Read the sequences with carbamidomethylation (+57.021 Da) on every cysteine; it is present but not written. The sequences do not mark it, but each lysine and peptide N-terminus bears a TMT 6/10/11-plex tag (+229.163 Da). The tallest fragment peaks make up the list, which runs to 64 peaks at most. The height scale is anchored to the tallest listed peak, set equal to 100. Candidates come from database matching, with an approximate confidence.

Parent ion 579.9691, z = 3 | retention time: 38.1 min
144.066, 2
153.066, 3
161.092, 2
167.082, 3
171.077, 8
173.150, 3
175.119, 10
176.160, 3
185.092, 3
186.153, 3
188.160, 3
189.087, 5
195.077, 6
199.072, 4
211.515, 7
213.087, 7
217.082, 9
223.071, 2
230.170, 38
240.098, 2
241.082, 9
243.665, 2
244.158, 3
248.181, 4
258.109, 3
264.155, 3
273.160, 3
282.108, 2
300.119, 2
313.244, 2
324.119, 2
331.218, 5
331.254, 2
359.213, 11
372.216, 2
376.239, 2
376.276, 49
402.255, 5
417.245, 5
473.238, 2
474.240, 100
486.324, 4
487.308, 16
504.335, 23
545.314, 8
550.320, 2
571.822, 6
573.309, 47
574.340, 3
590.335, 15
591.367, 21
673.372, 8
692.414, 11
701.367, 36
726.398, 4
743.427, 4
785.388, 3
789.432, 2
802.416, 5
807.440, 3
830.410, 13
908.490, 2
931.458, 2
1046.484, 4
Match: EDVQETDTSQK (99%)
Mods: only the fixed ones
Chemical formula: C66[13C]8H122N16[15N]2O29
Calculated monoisotopic mass: 1736.8834 Da
Precursor mass error: +1.2 ppm
Cleavages seen: 10 of 10
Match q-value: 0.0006
Measured neutral mass: 1736.885 Da
Specificity: one end was not made by the enzyme
Residues the ladder does not order: none
Identified fragments: 161.092 = internal TS-CO, 171.077 = internal TS-H2O, 189.087 = internal TS, 199.072 = internal TD-H2O, 217.082 = internal TD, 230.170 = cleaved tag, 240.098 = internal QE-H2O, 244.158 = y2-NH3(2+), 258.109 = internal QE, 331.218 = a1, 359.213 = b1, 376.276 = y1, 474.240 = b2, 486.324 = y2-H2O, 487.308 = y2-NH3, 504.335 = y2, 545.314 = a3, 573.309 = b3, 574.340 = y3-NH3, 591.367 = y3, 673.372 = a4, 692.414 = y4, 701.367 = b4, 789.432 = y5-H2O, 802.416 = a5, 807.440 = y5, 830.410 = b5, 908.490 = y6, 931.458 = b6, 1046.484 = b7

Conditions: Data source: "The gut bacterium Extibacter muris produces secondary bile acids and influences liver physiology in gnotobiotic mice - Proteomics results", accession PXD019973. This one is from Mus musculus. Sample details: material: liver. Enzyme: trypsin. Recorded on Q Exactive HF.